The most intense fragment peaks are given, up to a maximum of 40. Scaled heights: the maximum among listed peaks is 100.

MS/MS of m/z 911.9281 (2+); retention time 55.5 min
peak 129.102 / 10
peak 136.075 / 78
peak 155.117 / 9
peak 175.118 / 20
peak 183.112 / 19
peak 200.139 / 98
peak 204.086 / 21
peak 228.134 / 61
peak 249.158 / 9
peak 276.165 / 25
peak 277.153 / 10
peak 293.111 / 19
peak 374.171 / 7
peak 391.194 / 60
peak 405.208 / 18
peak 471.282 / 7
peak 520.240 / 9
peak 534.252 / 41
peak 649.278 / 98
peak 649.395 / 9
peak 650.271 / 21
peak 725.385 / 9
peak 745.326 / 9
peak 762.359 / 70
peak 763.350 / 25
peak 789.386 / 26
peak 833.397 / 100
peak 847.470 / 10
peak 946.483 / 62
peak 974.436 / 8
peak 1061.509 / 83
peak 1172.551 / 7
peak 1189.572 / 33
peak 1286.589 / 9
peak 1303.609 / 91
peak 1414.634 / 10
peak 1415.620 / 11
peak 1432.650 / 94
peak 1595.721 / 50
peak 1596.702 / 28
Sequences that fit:
1) NLYENQDLAIDEETR	secure, 99%
Modified residues: none | Chemical formula: C76H119N21O31 | Precursor error: +2.0 ppm | Precursor neutral mass: 1821.842 Da
Interpreted peaks:
- 175.118: y1
- 276.165: y2
- 405.208: y3
- 534.252: y4
- 649.278: y5
- 762.359: y6
- 833.397: y7
- 946.483: y8
- 1189.572: y10
- 1303.609: y11
- 1432.650: y12
- 1595.721: y13
- 228.134: b2
- 391.194: b3
- 520.240: b4
- 1172.551: y10-NH3
- 1286.589: y11-NH3
- 1414.634: y12-H2O
- 1415.620: y12-NH3
- 374.171: b3-NH3
- 200.139: a2
- 249.158: internal LY-CO
- 277.153: internal LY
- 293.111: internal YE
- 136.075: imm. Y

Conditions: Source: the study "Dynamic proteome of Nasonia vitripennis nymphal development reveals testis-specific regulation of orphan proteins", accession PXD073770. The sample originates from Nasonia vitripennis. The digesting enzyme was trypsin. The instrument used was Q Exactive HF.